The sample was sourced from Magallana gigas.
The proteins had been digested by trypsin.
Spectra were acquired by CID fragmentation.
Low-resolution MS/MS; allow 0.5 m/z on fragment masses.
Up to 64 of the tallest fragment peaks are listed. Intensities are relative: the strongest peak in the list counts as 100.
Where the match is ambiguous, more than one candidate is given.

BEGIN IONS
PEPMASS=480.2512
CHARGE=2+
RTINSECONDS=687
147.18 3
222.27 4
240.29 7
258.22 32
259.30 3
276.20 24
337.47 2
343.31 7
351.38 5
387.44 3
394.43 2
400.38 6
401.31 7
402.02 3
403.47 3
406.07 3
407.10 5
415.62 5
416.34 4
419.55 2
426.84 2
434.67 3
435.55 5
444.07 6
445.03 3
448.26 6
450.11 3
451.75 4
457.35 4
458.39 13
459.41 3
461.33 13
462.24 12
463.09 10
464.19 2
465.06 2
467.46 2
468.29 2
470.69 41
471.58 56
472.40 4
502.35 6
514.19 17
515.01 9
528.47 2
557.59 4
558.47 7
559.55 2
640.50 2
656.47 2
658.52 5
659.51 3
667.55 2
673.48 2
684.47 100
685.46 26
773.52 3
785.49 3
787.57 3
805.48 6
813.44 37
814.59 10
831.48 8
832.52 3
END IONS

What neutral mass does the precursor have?
Neutral mass: 958.488 Da; formula: (m/z − 1.00728) × 2.

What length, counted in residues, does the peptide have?
Number of residues: 8.

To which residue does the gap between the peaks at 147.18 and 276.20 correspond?
Observed 129.02, residue mass 129.04, matched to glutamate (E).

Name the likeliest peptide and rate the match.
* GPFRPEEK: secure, 98%

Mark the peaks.
y1 147.18 | y2-18 258.22 | y2 276.20 | b4 458.39 | b4+i 459.41 | parent-18^2 471.58 | y4 502.35 | y5-18 640.50 | b6 684.47 | b6+i 685.46 | a7 785.49 | y6-18 787.57 | y6 805.48 | b7 813.44 | b7+i 814.59

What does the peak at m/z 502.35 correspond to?
At m/z 502.35: y4, corresponding to the last 4 residues (PEEK), charge 1+.

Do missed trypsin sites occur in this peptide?
There are none.